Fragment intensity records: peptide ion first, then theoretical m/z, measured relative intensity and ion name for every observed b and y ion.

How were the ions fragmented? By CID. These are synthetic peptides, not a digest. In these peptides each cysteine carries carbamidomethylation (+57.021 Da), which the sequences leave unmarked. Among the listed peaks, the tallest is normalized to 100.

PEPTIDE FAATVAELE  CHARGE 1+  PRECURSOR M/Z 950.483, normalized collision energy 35
490.27: 18 "b5"
560.29: 10 "y5"
561.30: 13 "b6"
661.34: 10 "y6"
690.35: 33 "b7"
732.38: 15 "y7"
803.43: 100 "b8"

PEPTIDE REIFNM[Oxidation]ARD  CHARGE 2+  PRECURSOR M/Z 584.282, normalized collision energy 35
254.61: 1 "y4^2+"
273.66: 8 "b4^2+"
286.15: 7 "b2"
290.15: 1 "y2"
311.63: 4 "y5^2+"
361.18: 5 "y3"
385.17: 4 "y6^2+"
399.24: 12 "b3"
404.19: 12 "b6^2+"
441.71: 2 "y7^2+"
506.23: 6 "y8^2+"
508.22: 7 "y4"
517.76: 100 "b8^2+"
546.30: 15 "b4"
622.26: 3 "y5"
660.35: 12 "b5"
769.33: 6 "y6"
807.38: 9 "b6"
878.42: 11 "b7"
882.41: 9 "y7"
1011.46: 13 "y8"

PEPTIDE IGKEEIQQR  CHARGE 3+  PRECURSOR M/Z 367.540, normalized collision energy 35
171.11: 1 "b2"
175.12: 2 "y1"
216.12: 2 "y3^2+"
272.66: 2 "y4^2+"
303.18: 11 "y2"
335.69: 8 "b6^2+"
337.19: 1 "y5^2+"
399.72: 4 "b7^2+"
401.71: 2 "y6^2+"
431.24: 21 "y3"
463.75: 1 "b8^2+"
465.75: 10 "y7^2+"
494.26: 100 "y8^2+"
544.32: 1 "y4"
557.29: 4 "b5"
670.38: 2 "b6"
802.41: 1 "y6"

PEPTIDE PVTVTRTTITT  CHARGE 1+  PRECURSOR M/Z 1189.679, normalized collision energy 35
397.24: 7 "b4"
435.24: 1 "y4"
498.29: 8 "b5"
654.39: 39 "b6"
692.39: 11 "y6"
755.44: 14 "b7"
793.44: 12 "y7"
856.49: 18 "b8"
892.51: 15 "y8"
969.57: 33 "b9"
993.56: 9 "y9"
1070.62: 100 "b10"
1092.63: 9 "y10"

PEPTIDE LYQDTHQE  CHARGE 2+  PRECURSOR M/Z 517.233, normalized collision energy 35
276.12: 5 "y2"
277.15: 40 "b2"
379.68: 15 "b6^2+"
405.21: 12 "b3"
413.18: 9 "y3"
443.71: 5 "b7^2+"
460.69: 16 "y7^2+"
621.29: 4 "b5"
629.25: 36 "y5"
757.31: 100 "y6"
758.35: 31 "b6"
886.41: 4 "b7"
920.37: 6 "y7"

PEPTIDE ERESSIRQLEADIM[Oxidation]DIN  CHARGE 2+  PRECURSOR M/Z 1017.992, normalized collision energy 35
614.82: 2 "b10^2+"
621.29: 3 "y5"
650.34: 2 "b11^2+"
707.85: 50 "b12^2+"
764.39: 2 "b13^2+"
837.91: 2 "b14^2+"
858.44: 2 "b7"
895.42: 62 "b15^2+"
951.96: 11 "b16^2+"
953.47: 8 "y16^2+"
986.50: 100 "b8"
1228.63: 3 "b10"
1414.69: 8 "b12"

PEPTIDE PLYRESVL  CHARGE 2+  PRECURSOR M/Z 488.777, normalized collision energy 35
211.14: 23 "b2"
231.17: 8 "y2"
265.66: 3 "b4^2+"
330.18: 12 "b5^2+"
374.21: 55 "b3"
383.71: 1 "y6^2+"
423.23: 100 "b7^2+"
440.25: 1 "y7^2+"
447.24: 3 "y4"
530.31: 9 "b4"
603.35: 9 "y5"
659.35: 6 "b5"
746.38: 35 "b6"
766.41: 98 "y6"
845.45: 64 "b7"
879.49: 16 "y7"

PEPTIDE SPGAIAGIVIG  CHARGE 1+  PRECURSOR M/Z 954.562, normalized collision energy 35
426.23: 5 "b5"
497.27: 5 "b6"
529.33: 2 "y6"
554.29: 6 "b7"
667.38: 47 "b8"
766.45: 84 "b9"
879.53: 100 "b10"